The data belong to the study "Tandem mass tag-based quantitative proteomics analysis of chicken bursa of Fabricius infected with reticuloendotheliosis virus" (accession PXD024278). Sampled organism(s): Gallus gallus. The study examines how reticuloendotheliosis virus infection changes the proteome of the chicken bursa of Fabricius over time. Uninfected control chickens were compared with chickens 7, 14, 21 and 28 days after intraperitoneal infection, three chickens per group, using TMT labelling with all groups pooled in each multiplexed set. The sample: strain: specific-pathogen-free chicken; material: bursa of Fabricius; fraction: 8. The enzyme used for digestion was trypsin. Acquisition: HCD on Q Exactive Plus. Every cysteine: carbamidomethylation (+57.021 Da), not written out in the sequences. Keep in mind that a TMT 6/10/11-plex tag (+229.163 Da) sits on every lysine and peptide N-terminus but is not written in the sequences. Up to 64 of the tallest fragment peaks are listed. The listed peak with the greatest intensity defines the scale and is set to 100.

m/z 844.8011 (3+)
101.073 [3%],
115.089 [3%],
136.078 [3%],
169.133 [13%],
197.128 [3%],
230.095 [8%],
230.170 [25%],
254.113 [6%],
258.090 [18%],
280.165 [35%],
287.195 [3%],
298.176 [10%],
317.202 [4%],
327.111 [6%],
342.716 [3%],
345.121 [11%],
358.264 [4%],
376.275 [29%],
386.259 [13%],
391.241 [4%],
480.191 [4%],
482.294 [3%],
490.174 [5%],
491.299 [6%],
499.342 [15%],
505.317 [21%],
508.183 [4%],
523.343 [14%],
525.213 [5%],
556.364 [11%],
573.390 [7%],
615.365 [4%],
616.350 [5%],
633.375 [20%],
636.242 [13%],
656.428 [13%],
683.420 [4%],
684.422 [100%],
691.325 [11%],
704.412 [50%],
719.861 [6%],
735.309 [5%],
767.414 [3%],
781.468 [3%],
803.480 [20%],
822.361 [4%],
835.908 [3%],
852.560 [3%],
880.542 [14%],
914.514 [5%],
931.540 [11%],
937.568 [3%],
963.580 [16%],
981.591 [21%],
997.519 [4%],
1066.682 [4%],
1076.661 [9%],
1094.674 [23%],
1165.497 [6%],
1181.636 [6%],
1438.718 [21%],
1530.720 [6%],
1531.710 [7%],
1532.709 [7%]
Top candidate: GVIGQPVTLPCSYQVAQEK (confidence 99%)
Modifications: only the fixed ones
Formula: C107[13C]8H188N26[15N]2O33S
Calculated mass: 2531.3823 Da
Precursor mass error: -0.3 ppm
Matched intensity: 82%
Cleavages seen: 15 of 18
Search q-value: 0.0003
Protein match: T cell immunoglobulin and mucin domain containing 4 (TIMD4, A0A8V0Z0T6)
Measured neutral mass: 2531.381 Da
Stretches of unproven order: G1-V2, P10-C11, S12-Y13
Matched peaks: y1 at 376.28 | y2 at 505.32 | y3 at 633.38 | y4 at 704.41 | y5 at 803.48 | y6 at 931.54 | y8 at 1181.64 | y10 at 1438.72 | y10 2+ at 719.86 | b2 at 386.26 | b3 at 499.34 | b4 at 556.36 | b5 at 684.42 | b6 at 781.47 | b7 at 880.54 | b8 at 981.59 | b9 at 1094.67 | y3-H2O at 615.37 | y3-NH3 at 616.35 | y6-NH3 at 914.51 | b8-H2O at 963.58 | b9-H2O at 1076.66 | a2 at 358.26 | a5 at 656.43 | a9 at 1066.68 | int PV-CO at 169.13 | int PV at 197.13 | int PC-CO at 230.10 | int PC at 258.09 | int PVT-H2O at 280.17 | int PVT at 298.18 | int PCS-H2O at 327.11 | int PCS at 345.12 | int PCSY at 508.18 | int PCSYQ at 636.24 | int PCSYQV at 735.31 | Imm-Y at 136.08 | intact tag at 230.17
Likely interfering peptide: SMQDMVEDFK (2+, m/z 844.43): y2 at 523.34 | b4 at 691.33 | y4 at 767.41 | b5 at 822.36 | y6 at 997.52 | b8 at 1165.50